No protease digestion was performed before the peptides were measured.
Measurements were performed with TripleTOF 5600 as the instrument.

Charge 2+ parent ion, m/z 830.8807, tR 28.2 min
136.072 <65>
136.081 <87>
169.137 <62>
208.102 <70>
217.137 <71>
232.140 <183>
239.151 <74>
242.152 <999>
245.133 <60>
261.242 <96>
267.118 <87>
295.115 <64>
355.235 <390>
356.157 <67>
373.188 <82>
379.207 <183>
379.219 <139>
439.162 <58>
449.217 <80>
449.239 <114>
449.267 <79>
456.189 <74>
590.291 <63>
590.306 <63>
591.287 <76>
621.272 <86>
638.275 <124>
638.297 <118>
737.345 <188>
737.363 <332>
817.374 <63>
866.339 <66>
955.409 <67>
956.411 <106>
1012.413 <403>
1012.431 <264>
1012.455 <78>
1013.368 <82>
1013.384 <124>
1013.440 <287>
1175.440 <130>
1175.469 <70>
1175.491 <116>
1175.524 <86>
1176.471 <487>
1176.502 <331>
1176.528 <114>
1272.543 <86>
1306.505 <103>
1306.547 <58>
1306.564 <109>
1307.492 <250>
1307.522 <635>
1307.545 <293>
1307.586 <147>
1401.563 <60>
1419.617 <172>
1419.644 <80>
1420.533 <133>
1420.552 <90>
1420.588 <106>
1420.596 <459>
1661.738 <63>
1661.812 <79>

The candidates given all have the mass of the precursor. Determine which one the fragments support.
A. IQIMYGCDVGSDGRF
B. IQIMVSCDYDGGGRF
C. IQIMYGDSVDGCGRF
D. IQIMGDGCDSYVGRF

IQIMYGCDVGSDGRF, labeled A.

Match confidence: 99%
Ions assigned: b2+ (242.152), b3+ (355.235), y3+ (379.207), y6-NH3+ (621.272), y6+ (638.297), y7+ (737.363), y9+ (955.409), y10+ (1012.413), y11+ (1175.469), y12+ (1306.505), y13+ (1419.617)